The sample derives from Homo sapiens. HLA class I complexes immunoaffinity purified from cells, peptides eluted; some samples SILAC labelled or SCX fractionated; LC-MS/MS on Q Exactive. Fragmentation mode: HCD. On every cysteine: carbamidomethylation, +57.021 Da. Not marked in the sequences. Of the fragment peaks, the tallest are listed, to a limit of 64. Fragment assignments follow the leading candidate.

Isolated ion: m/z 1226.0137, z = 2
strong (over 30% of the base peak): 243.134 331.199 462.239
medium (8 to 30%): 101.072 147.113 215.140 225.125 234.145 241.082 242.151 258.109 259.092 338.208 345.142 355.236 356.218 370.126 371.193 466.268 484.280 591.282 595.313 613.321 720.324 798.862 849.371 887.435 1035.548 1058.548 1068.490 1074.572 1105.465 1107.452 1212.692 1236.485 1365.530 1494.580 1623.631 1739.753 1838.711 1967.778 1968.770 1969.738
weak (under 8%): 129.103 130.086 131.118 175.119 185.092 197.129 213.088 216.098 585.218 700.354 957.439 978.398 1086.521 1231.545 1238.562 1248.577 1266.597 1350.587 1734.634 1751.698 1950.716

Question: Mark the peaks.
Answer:
331.199  y3
243.134  b2
462.239  y4
242.151  int. LQ
215.140  a2
258.109  int. QE
1838.711  y15
1494.580  y12
1623.631  y13
1968.770  y16 iso1
338.208  b3-H2O
1107.452  y9
147.113  y1
234.145  y2
371.193  int. LQE
1365.530  y11
720.324  y6
484.280  b4
1967.778  y16
1236.485  y10
101.072  imm(Q)
356.218  b3
613.321  b5
241.082  int. EE-H2O
591.282  y5
466.268  b4-H2O
259.092  int. EE
849.371  y7
345.142  int. QES
595.313  b5-H2O
225.125  b2-H2O
1068.490  b9-H2O
355.236  int. LLQ
1751.698  y14
978.398  y8
1734.634  y14-NH3
129.103  y1-H2O
700.354  b6
1950.716  y16-NH3
216.098  int. SQ
130.086  y1-NH3
185.092  int. PS

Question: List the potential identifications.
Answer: {"ELLQESQEEEEEEEEEMPSK": "confident"}

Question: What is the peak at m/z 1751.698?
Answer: The peak at m/z 1751.698 is y14: the last 14 residues (QEEEEEEEEEMPSK), charge 1+.

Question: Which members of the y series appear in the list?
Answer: y1, y2, y3, y4, y5, y6, y7, y8, y9, y10, y11, y12, y13, y14, y15 and y16.

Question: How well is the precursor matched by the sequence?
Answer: From the calculated m/z, 1226.0156, an error of -1.5 ppm follows.